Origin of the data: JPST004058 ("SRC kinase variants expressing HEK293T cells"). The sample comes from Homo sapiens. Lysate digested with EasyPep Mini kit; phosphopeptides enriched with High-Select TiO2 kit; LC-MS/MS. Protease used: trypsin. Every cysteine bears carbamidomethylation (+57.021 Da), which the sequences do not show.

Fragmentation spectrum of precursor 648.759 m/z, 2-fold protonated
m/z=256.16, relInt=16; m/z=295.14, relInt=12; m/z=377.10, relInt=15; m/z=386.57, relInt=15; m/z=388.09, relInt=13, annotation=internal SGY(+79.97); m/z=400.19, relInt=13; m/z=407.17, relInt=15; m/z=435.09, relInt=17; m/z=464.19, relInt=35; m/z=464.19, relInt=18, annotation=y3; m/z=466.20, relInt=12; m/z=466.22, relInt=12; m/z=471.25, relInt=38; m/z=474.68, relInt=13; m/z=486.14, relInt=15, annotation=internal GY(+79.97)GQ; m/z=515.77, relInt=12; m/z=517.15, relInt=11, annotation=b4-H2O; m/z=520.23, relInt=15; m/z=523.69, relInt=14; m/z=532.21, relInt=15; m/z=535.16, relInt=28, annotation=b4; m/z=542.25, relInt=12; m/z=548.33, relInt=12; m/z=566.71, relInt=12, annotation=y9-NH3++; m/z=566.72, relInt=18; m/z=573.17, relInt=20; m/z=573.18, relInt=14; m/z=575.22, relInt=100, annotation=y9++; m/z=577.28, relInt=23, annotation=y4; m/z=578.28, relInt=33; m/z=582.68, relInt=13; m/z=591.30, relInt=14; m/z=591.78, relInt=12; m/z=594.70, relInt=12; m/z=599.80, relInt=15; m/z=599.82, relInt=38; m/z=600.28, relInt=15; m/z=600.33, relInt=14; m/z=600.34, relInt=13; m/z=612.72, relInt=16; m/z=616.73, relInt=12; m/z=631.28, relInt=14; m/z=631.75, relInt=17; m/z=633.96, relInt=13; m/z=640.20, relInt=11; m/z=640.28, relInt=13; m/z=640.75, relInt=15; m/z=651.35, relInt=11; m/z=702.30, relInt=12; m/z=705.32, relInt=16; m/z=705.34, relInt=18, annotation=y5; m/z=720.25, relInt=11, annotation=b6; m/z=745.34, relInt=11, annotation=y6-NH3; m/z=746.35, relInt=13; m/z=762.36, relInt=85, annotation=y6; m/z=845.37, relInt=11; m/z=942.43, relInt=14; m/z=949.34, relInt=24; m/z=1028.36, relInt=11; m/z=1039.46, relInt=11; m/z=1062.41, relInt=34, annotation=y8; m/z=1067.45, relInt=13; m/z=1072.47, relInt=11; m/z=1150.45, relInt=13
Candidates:
- FSGY(+79.97)GQLCER, firm
Formula: C52H78N15O20PS
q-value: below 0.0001
Protein match: E3 ubiquitin-protein transferase RMND5A (RMND5A, Q9H871)
Protein positions: 18-27
Observed mass: 1295.503 Da
Order not shown by the fragments: G3-Y4, C8-R10